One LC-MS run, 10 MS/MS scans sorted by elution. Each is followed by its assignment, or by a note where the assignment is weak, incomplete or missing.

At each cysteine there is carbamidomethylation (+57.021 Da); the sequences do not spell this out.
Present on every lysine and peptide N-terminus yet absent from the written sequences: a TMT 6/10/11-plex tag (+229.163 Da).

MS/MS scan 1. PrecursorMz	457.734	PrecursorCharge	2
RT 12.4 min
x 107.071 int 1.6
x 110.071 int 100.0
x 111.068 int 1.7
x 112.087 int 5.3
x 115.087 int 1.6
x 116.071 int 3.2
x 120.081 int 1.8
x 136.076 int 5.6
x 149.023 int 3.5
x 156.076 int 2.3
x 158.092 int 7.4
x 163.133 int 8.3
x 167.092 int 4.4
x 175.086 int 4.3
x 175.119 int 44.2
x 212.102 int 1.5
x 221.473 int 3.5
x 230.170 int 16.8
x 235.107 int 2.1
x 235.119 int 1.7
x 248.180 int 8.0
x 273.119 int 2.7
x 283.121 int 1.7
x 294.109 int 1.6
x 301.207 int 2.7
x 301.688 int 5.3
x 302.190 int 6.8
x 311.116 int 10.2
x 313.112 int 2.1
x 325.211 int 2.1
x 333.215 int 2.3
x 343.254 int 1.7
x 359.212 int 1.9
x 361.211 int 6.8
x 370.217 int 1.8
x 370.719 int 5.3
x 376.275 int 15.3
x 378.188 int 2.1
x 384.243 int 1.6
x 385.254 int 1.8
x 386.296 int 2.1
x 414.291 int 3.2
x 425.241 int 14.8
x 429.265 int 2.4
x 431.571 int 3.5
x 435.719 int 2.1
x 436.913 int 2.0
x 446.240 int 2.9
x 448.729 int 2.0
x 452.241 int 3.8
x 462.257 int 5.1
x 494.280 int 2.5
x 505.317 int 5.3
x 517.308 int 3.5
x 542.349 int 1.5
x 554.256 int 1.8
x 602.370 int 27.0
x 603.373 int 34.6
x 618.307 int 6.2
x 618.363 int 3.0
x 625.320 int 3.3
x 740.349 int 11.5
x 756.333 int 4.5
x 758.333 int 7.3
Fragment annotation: -
Best candidate: no confident match

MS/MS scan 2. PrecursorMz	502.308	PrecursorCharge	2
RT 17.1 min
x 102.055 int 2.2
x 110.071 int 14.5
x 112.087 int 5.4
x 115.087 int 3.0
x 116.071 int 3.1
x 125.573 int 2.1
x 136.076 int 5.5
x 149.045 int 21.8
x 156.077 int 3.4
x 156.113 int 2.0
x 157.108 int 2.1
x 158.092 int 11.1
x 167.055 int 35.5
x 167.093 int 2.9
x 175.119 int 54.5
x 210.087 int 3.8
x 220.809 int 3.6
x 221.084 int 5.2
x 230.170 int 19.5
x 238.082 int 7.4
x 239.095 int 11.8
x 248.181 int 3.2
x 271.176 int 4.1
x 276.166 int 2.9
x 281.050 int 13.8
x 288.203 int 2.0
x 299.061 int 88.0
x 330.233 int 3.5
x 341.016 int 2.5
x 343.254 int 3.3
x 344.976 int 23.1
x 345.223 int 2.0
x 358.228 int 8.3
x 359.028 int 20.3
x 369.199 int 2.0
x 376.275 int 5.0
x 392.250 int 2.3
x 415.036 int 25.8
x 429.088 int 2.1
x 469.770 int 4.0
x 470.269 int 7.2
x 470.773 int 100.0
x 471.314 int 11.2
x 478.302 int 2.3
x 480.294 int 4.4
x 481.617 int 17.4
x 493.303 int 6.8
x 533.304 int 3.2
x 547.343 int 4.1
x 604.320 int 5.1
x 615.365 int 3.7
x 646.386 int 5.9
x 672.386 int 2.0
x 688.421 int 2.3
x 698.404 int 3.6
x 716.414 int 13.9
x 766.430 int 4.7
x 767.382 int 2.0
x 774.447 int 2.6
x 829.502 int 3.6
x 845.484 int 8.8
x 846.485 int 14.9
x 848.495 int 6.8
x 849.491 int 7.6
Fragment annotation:
112.087 → R-NH3 immonium
157.108 → y1-H2O
158.092 → y1-NH3
175.119 → y1
230.170 → intact tag
271.176 → y2-NH3
288.203 → y2
330.233 → a1
358.228 → b1
471.314 → b2
493.303 → prec-H2O²⁺
533.304 → y5
615.365 → b4
646.386 → y6
688.421 → a5
698.404 → b5-H2O
716.414 → b5
829.502 → b6
Best candidate: QLSGTIR [moderate, 75%] / none of these [very weak, 25%]

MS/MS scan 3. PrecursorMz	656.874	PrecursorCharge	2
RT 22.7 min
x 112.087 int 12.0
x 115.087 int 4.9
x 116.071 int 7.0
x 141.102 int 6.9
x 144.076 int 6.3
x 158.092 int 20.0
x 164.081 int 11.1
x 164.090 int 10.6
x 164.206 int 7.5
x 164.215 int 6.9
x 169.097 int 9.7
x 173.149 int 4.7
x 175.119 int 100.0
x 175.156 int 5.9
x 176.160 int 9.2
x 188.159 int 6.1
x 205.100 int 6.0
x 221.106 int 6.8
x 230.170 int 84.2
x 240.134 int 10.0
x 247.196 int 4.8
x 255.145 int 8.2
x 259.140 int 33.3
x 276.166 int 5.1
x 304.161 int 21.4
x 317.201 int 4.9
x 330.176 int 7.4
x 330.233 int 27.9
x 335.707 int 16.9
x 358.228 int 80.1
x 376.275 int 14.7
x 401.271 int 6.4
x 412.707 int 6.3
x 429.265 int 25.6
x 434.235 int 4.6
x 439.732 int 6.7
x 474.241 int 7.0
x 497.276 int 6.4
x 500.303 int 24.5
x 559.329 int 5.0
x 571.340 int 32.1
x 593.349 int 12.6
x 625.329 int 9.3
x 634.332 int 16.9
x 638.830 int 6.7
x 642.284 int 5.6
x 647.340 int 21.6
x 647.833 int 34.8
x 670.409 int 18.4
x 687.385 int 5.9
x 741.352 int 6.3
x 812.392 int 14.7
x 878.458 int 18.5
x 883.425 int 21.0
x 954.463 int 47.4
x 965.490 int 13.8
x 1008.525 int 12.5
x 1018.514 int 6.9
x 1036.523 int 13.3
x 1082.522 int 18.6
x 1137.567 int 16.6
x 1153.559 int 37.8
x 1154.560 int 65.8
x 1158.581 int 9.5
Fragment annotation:
112.087 → R-NH3 immonium
158.092 → y1-NH3
175.119 → y1
230.170 → intact tag
255.145 → y2-NH3
317.201 → b1
559.329 → b3
687.385 → b4
Best candidate: SLEQPIGSPR [weak, 55%] / none of these [weak, 45%]

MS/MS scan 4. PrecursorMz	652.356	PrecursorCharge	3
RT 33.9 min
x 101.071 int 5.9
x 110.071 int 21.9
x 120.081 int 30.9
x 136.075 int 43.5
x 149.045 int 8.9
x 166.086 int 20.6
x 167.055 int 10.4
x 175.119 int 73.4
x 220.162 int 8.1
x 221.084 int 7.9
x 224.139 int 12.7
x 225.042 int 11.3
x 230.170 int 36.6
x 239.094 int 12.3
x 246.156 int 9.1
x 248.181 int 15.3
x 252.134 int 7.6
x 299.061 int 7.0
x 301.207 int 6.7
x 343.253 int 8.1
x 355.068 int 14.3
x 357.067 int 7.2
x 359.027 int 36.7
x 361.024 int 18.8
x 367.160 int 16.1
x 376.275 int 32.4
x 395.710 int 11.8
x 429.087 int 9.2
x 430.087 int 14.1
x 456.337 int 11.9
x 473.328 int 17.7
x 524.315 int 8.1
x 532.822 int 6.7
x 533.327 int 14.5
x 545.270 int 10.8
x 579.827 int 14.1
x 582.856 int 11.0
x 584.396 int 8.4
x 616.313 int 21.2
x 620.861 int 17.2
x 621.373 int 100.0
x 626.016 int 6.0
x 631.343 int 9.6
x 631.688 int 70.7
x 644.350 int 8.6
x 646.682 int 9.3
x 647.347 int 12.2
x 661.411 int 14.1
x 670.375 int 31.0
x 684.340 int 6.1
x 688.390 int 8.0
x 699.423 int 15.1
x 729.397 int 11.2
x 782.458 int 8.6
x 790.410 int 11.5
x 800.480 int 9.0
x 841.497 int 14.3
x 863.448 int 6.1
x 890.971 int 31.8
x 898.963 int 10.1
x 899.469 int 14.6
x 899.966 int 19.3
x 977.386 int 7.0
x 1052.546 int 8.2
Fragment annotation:
101.071 → Q immonium
175.119 → y1
230.170 → intact tag
301.207 → b1
545.270 → y5
616.313 → b4
646.682 → prec-NH3³⁺
670.375 → y12²⁺
684.340 → y6-NH3
729.397 → b5
890.971 → b15²⁺
Best candidate: AAEDLANQVLRPASDR [moderate, 65%] / none of these [very weak, 35%]

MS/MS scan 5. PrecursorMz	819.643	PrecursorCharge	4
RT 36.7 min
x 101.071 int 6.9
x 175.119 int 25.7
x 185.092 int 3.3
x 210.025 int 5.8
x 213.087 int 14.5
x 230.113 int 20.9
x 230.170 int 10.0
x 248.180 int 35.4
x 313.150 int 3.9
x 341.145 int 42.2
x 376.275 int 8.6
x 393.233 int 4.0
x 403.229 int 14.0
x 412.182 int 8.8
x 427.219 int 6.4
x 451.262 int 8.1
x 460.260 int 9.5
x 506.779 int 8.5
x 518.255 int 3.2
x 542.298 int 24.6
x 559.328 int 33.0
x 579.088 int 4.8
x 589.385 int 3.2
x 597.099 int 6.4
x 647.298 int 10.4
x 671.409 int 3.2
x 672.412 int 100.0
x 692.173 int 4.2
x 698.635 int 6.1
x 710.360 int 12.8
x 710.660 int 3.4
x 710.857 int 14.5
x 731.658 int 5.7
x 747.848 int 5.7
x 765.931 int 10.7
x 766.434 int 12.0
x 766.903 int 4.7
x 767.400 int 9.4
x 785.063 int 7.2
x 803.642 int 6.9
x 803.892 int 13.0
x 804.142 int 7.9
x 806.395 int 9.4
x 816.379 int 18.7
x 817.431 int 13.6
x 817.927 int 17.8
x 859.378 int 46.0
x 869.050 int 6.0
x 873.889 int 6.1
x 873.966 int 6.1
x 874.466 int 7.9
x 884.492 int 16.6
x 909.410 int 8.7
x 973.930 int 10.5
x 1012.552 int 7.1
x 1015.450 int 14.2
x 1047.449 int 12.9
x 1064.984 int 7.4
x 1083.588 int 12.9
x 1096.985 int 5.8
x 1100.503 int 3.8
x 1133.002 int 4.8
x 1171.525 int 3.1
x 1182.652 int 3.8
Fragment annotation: -
Best candidate: none found

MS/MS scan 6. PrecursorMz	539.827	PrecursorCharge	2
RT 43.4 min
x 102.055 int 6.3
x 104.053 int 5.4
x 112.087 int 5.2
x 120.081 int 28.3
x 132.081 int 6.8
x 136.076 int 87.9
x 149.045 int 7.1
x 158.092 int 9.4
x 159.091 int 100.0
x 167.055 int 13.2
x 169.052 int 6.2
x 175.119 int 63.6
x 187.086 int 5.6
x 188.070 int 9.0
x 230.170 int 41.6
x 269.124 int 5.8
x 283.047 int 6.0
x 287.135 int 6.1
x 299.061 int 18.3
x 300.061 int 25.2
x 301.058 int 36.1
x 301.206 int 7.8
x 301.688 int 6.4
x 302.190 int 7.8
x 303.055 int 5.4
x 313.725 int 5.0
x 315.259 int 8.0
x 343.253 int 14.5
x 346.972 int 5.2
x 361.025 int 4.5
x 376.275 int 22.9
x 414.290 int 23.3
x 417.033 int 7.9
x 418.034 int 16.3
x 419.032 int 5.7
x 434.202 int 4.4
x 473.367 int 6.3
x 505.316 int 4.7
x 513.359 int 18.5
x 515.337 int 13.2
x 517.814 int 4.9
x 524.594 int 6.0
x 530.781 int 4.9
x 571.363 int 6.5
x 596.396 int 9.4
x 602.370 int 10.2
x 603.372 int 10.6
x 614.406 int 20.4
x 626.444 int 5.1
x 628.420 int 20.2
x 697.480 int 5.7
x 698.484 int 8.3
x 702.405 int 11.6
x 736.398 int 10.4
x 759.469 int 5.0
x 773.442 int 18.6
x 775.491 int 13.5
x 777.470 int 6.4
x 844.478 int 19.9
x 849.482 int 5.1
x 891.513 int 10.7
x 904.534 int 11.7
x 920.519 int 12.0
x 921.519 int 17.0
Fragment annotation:
102.055 → E immonium
112.087 → R-NH3 immonium
120.081 → F immonium
158.092 → y1-NH3
175.119 → y1
230.170 → intact tag
287.135 → y2-NH3
315.259 → a1
343.253 → b1
414.290 → b2
434.202 → y3-NH3
515.337 → b3
628.420 → b4
736.398 → y6
775.491 → b5
904.534 → b6
Best candidate: LATLFER [strong, 85%] / none of these [very weak, 15%]
Mods: only the fixed ones | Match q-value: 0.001 | Taxon: Oceanidesulfovibrio marinus

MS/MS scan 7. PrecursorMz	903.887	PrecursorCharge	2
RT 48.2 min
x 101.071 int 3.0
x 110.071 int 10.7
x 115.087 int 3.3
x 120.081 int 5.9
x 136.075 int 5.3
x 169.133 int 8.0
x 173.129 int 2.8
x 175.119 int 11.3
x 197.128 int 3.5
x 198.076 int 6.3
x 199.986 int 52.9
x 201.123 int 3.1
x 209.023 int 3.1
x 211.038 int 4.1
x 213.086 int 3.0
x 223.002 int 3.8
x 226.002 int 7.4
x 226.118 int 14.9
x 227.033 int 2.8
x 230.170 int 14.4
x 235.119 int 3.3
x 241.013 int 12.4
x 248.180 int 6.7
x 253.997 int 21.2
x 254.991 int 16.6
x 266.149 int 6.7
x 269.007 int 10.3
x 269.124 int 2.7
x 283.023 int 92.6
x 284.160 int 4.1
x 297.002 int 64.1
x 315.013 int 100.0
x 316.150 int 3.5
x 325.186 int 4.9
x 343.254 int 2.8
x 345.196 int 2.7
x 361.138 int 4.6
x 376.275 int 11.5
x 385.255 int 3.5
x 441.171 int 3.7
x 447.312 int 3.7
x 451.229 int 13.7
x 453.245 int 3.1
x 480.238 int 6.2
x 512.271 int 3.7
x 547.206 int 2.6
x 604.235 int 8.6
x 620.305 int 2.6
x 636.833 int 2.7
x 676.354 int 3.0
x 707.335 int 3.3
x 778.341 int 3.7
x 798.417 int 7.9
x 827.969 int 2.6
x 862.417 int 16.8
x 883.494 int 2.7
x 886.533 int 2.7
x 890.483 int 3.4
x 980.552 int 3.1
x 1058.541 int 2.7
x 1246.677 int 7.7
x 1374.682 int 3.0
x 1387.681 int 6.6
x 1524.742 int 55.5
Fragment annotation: -
Best candidate: not identified

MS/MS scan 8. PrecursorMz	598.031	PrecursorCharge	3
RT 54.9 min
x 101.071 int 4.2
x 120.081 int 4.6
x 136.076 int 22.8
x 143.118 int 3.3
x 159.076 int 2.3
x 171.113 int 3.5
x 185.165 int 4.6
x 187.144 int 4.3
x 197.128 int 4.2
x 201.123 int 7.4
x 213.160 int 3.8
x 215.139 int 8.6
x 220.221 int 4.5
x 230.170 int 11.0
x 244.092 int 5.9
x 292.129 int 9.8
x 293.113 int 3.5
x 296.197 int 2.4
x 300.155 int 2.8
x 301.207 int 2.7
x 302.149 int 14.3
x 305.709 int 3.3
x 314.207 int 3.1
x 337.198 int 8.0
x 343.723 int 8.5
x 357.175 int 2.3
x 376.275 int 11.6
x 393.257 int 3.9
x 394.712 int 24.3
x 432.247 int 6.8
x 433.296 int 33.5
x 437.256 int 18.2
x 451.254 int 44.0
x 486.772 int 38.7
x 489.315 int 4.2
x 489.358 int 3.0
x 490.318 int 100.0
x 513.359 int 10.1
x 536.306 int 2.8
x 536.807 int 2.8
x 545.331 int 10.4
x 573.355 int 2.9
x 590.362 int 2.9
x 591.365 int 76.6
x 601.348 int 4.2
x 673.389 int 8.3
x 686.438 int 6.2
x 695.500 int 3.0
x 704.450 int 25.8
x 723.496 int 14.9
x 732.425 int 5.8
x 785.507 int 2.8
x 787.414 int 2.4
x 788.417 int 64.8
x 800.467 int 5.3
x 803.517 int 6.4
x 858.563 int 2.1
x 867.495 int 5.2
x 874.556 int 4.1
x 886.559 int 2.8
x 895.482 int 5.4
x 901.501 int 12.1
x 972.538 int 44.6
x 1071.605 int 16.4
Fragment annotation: -
Best candidate: no confident match
Seems to contain ions of: AM(+15.99)LQDIAVLTGGK/3 at m/z 597.69, with y1 376.275, y2 433.296, y3 490.318, y4 591.365, y5 704.450, y6 803.517, y7 874.556

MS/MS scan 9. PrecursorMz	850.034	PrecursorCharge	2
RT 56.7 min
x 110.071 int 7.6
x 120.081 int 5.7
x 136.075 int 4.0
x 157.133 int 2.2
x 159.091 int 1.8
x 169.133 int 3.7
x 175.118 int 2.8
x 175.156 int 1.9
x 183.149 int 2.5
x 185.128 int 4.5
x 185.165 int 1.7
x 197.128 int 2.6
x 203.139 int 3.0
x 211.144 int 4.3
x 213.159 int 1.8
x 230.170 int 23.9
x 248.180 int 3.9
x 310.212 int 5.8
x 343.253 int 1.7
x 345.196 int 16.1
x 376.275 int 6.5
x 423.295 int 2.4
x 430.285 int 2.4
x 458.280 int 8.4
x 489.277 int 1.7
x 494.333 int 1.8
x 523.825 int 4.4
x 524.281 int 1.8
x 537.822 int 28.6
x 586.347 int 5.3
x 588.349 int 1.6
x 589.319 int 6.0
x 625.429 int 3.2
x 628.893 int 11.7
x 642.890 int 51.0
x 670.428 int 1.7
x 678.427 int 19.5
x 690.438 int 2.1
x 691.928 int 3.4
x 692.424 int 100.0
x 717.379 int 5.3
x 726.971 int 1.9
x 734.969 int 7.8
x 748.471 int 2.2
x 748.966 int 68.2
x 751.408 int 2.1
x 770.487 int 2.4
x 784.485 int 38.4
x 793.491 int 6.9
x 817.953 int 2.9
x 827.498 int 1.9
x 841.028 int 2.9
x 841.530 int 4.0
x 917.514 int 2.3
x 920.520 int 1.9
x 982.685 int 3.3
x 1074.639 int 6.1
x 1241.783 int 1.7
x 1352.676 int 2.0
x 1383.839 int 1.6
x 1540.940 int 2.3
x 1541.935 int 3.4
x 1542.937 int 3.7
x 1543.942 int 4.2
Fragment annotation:
110.071 → H immonium
230.170 → intact tag
345.196 → b1
376.275 → y1
430.285 → a2
458.280 → b2
841.028 → prec-H2O²⁺
841.530 → prec-H2O²⁺ iso1
1241.783 → y6
Best candidate: DLQRSHKK [weak, 40%] / none of these [weak, 60%]
Likely also present: LVFTHPFEAGHTM(+15.99)DM(+15.99)APVEEFYVVSQR/4 at m/z 850.42, with y1 175.118, y4 489.277, y5 588.349, b4 690.438, y6 751.408, b5 827.498, y11 1352.676

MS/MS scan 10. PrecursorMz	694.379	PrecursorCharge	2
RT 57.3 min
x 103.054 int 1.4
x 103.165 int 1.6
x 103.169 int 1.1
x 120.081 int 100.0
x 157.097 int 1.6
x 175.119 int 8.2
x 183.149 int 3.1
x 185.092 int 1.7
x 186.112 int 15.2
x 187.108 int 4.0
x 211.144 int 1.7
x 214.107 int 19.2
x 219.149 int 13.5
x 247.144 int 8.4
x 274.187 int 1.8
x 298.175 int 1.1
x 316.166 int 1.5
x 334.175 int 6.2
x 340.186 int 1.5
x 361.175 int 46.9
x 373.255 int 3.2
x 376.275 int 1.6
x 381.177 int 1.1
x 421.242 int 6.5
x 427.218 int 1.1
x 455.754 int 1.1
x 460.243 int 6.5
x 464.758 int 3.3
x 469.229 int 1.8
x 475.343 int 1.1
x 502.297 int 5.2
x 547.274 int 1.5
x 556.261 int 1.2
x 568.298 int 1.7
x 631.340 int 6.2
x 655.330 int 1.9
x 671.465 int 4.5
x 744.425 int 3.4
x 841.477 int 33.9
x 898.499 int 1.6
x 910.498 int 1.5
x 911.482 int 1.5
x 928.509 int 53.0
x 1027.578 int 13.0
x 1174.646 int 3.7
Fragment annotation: -
Best candidate: unknown

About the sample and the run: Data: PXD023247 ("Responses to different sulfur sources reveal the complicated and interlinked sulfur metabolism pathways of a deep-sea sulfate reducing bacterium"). Organism: Oceanidesulfovibrio marinus. Experimental condition: run type: fraction series; strain: CS1; material: cells. Peptides were generated by digestion with trypsin. Fragmentation: HCD; instrument: Q Exactive Plus.